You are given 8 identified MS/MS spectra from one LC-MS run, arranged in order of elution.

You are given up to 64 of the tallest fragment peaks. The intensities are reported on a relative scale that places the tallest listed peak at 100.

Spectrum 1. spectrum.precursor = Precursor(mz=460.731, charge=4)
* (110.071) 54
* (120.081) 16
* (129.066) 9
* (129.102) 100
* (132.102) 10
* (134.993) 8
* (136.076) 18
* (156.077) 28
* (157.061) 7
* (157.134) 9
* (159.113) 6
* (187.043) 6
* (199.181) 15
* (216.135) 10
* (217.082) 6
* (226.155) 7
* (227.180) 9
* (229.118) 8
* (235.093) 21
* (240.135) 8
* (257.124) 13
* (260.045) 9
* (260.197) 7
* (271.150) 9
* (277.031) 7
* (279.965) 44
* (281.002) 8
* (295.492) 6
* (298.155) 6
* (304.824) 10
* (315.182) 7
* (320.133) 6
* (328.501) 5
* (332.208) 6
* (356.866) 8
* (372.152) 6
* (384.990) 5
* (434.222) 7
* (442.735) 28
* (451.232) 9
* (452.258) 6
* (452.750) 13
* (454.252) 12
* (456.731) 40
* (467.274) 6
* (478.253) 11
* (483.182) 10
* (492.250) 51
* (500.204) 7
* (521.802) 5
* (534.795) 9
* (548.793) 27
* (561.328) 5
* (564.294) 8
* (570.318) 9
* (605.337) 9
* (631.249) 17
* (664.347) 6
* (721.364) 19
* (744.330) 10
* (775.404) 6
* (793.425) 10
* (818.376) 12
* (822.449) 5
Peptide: RNPVHNGHALLMQDTH (99%)
Ion assignments: imm H at 110.071, b9^2 at 492.250, b8^2 at 456.731, y1 at 156.077, b10^2 at 548.793, y5 at 631.249, y2 at 257.124, y4-NH3 at 483.182, y6 at 744.330, b8^3 at 304.824, b2 at 271.150, b11^2 at 605.337, y2^2 at 129.066, y4 at 500.204, y3 at 372.152, b7 at 775.404, b4 at 467.274, b9^3 at 328.501

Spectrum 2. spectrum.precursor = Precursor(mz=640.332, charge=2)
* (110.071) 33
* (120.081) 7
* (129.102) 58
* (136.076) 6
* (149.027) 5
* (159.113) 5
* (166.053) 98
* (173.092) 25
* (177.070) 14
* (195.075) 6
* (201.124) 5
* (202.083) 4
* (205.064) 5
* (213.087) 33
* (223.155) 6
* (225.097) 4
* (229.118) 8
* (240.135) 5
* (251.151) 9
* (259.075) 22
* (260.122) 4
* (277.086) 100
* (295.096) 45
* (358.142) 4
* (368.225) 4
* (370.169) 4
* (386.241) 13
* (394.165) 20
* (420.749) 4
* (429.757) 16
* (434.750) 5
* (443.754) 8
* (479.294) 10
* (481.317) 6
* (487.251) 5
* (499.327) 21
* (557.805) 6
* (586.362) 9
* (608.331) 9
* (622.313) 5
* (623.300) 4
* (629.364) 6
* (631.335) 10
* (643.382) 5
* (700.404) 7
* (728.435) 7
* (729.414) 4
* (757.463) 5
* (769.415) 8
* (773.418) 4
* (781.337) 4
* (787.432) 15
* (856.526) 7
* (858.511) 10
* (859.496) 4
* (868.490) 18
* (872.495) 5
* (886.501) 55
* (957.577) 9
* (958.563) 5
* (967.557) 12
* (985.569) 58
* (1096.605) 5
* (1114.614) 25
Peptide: (ac)-SKKISGGSVVEM(ox) (99%)
Ion assignments: y2-H2O at 277.086, y1 at 166.053, b10 at 985.569, b9 at 886.501, y2 at 295.096, b11 at 1114.614, b4 at 499.327, y3 at 394.165, b9-H2O at 868.490, b8 at 787.432, b3 at 386.241, b10-H2O at 967.557, a9 at 858.511, b5 at 586.362, parent-CH4SO^2 at 608.331, a10 at 957.577, b9^2 at 443.754, b8-H2O at 769.415, internal VE at 229.118, b7 at 700.404, b11^2 at 557.805, b4-H2O at 481.317, b2-H2O at 240.135, b11-H2O at 1096.605, b9-H2O^2 at 434.750, internal IS at 201.124, b6 at 643.382, internal SGG at 202.083, b3-H2O at 368.225, y8 at 781.337

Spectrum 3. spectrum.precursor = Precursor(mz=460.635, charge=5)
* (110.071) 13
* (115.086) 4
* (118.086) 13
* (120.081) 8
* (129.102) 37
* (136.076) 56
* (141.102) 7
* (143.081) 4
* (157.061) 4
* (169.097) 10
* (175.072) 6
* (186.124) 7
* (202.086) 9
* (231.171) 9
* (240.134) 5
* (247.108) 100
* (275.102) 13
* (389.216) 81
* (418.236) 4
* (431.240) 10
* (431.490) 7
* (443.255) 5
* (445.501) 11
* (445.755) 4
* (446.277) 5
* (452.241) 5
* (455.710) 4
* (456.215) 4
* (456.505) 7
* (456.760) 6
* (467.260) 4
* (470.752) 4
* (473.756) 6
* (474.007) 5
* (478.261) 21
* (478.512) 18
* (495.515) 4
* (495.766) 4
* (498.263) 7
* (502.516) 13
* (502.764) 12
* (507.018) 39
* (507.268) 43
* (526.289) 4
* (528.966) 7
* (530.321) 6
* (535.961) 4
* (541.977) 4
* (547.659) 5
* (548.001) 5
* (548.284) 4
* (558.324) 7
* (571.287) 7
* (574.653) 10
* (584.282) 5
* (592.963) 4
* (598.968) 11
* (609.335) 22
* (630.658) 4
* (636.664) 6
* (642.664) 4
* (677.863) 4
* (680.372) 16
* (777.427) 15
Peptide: (pyro)-QYDSTHGKFHGTVKAENGKLV (90%)
Ion assignments: a2 at 247.108, imm Y at 136.076, y1 at 118.086, b2 at 275.102, imm H at 110.071, y16^3 at 574.653, y2 at 231.171, imm F at 120.081, y15^3 at 528.966, y11^2 at 558.324, y13^3 at 467.260, y12^3 at 418.236

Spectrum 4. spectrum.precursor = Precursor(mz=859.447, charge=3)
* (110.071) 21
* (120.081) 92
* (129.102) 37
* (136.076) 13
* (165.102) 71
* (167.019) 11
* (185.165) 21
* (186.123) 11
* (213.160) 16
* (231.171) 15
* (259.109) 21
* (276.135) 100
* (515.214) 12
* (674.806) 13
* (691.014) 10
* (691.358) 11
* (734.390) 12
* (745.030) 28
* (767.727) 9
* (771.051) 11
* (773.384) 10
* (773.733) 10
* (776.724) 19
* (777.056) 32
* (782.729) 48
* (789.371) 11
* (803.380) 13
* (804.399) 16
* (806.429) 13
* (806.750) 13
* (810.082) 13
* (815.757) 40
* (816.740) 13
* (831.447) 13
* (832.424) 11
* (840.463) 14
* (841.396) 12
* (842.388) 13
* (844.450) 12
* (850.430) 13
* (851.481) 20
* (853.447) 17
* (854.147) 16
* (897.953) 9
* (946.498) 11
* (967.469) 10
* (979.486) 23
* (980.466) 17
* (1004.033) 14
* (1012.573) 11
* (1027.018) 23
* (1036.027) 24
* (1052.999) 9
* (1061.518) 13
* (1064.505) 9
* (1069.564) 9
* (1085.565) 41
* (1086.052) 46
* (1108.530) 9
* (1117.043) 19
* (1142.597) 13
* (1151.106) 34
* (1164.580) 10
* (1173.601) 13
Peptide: FQYDSTHGKFHGTVKAENGKLVI (90%)
Ion assignments: b2 at 276.135, imm F at 120.081, y21^2 at 1151.106, b2-NH3 at 259.109, imm H at 110.071, b20^2 at 1117.043, parent-H2O^3 at 853.447, y2-H2O at 213.160, y2 at 231.171, b14^2 at 803.380, b11^2 at 674.806, b21^2 at 1173.601, y21-NH3^2 at 1142.597, imm Y at 136.076, b21-H2O^2 at 1164.580, b17^2 at 967.469, y20^2 at 1069.564, b19^2 at 1052.999, b20-NH3^2 at 1108.530

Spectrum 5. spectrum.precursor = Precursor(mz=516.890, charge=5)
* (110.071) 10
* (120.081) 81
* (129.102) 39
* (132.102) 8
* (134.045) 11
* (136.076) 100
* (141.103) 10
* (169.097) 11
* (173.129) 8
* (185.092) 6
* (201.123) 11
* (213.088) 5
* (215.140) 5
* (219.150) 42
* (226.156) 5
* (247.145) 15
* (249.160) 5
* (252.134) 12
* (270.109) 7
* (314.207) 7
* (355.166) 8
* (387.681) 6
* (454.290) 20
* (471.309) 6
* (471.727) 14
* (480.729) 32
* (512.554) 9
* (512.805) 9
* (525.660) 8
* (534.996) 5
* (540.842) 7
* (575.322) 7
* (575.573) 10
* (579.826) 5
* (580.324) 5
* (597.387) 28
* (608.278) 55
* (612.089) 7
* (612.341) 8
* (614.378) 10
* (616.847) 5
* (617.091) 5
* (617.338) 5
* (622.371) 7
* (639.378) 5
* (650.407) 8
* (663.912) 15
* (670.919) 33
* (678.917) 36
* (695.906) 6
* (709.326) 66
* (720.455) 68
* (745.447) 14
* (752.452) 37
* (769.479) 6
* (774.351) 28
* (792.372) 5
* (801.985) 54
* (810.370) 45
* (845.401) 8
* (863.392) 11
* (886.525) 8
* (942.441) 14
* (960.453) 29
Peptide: VFGPDKKLKLSILYPATTGRNFD (90%)
Ion assignments: imm Y at 136.076, imm F at 120.081, b13^2 at 720.455, y6 at 709.326, y5 at 608.278, b14^2 at 801.985, y7 at 810.370, a2 at 219.150, y9-H2O^2 at 480.729, y9-H2O at 960.453, b2 at 247.145, b12^2 at 663.912, y8-H2O at 863.392, internal LS at 201.123, internal PA at 169.097, y1 at 134.045, internal PA-CO at 141.103, internal LS-CO at 173.129, y6^2 at 355.166, internal GPD at 270.109, internal LSI at 314.207, internal PD-CO at 185.092, y7-H2O at 792.372, internal PD at 213.088, b14^3 at 534.996

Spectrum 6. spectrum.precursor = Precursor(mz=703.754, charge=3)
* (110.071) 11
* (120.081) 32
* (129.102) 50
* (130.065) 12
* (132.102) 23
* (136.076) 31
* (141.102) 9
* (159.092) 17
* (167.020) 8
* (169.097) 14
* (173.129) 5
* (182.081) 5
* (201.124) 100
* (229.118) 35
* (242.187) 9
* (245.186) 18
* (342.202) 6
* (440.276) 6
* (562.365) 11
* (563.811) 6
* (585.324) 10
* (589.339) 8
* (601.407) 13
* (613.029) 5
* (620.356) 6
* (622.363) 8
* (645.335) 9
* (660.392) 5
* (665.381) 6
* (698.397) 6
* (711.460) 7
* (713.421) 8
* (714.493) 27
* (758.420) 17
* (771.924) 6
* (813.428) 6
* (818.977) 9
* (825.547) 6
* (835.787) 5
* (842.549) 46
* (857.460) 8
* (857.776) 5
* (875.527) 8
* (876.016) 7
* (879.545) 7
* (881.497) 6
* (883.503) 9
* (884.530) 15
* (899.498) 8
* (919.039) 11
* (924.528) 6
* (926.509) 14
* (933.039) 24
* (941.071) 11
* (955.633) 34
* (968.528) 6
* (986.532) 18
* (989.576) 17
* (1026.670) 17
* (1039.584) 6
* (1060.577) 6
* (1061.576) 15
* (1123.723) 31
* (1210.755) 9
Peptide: DILKDKWSPALQIRTVLL (99%)
Ion assignments: a2 at 201.124, y7 at 842.549, b2 at 229.118, y8 at 955.633, y10 at 1123.723, y6 at 714.493, b16^2 at 933.039, y1 at 132.102, b8 at 986.532, y2 at 245.186, y9 at 1026.670, imm W at 159.092, b17^2 at 989.576, y15^2 at 884.530, internal PA at 169.097, y5 at 601.407, y10^2 at 562.365, y16^2 at 941.071, b5 at 585.324, y11 at 1210.755, internal PA-CO at 141.102, b15^2 at 883.503, internal LK at 242.187, b7 at 899.498, b6 at 713.421, y15-H2O^2 at 875.527, y15-NH3^2 at 876.016, b8-H2O at 968.528, b7-H2O at 881.497, b16-NH3^2 at 924.528, b3 at 342.202

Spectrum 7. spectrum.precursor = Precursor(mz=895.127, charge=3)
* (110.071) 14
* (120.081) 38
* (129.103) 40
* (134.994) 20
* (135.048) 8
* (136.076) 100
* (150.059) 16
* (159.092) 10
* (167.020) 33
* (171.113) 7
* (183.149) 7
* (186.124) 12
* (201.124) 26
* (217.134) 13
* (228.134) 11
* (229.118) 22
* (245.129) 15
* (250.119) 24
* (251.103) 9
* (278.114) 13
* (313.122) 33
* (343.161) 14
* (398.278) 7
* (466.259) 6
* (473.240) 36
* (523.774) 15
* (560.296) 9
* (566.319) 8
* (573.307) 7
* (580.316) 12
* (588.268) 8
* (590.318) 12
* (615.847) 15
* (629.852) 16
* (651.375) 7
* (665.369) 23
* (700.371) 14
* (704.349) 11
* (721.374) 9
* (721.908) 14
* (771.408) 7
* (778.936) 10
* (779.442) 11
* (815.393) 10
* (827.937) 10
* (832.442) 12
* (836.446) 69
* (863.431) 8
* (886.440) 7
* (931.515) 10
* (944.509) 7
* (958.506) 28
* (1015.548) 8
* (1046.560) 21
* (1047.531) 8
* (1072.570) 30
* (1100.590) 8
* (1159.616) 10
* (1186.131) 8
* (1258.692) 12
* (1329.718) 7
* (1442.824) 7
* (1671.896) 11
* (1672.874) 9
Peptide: RAAFNSGKVDIVAINDPFIDLNYM (99%)
Ion assignments: imm Y at 136.076, b16^2 at 836.446, imm F at 120.081, internal DPFI at 473.240, y2 at 313.122, b20^2 at 1072.570, b18^2 at 958.506, internal DI-CO at 201.124, internal NY-CO at 250.119, b13^2 at 665.369, internal DI at 229.118, b12^2 at 629.852, y1 at 150.059, internal PF at 245.129, b10^2 at 523.774, b14^2 at 721.908, internal IND at 343.161, internal PFIDLN at 700.371, internal PF-CO at 217.134, internal NY at 278.114, b12 at 1258.692, b11^2 at 580.316, internal GK at 186.124, b8 at 832.442, internal IN at 228.134, b16 at 1671.896, b15^2 M+1 at 779.442, b7 at 704.349, b9 at 931.515, b15^2 at 778.936, b11 at 1159.616, b16-NH3^2 at 827.937, b5 at 560.296, b22^2 at 1186.131, internal VA at 171.113, b14 at 1442.824, b13 at 1329.718, b9^2 at 466.259

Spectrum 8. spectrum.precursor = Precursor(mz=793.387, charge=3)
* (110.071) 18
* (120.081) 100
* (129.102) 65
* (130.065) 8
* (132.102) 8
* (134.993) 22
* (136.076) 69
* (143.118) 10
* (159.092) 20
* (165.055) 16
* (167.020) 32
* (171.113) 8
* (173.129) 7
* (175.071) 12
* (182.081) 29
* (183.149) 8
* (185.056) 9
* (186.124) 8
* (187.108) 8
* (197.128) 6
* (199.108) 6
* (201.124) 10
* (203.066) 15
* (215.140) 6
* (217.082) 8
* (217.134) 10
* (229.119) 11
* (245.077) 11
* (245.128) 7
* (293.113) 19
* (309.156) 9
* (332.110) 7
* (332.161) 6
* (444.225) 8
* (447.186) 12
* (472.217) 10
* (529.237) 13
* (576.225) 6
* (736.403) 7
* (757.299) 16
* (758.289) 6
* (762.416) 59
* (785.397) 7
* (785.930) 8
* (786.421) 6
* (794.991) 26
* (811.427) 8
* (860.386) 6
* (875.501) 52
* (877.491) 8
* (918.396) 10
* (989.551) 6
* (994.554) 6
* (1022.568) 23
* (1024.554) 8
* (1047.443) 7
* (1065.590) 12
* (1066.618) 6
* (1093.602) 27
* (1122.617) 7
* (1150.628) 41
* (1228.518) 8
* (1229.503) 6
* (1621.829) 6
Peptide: RYLTLDIFAGPPNYPFSDEY (90%)
Ion assignments: imm F at 120.081, imm Y at 136.076, b6 at 762.416, b7 at 875.501, b10 at 1150.628, y1 at 182.081, b9 at 1093.602, b8 at 1022.568, y2-H2O at 293.113, y6 at 757.299, internal SD at 203.066, internal SD-CO at 175.071, internal PFSD at 447.186, internal DE at 245.077, internal LD at 229.119, b3^2 at 217.134, internal PPNY at 472.217, internal LD-CO at 201.124, internal SD-H2O at 185.056, internal PPN at 309.156, internal DE-CO at 217.082, y10 at 1228.518, b14^2 at 811.427, internal PF at 245.128, internal SDE at 332.110, internal LT at 215.140, internal LT-H2O at 197.128, b14 at 1621.829, internal PFS at 332.161

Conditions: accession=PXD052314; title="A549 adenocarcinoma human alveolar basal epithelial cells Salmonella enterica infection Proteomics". The study's record names Escherichia coli and Homo sapiens. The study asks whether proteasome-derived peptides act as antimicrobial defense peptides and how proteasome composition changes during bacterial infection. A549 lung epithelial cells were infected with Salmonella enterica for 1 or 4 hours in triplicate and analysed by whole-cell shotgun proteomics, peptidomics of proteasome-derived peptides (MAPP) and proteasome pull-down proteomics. Recorded for this sample: strain: A549; material: cells. Data were acquired on peptides that had not been treated with a protease. Setup: Orbitrap Exploris 480, HCD.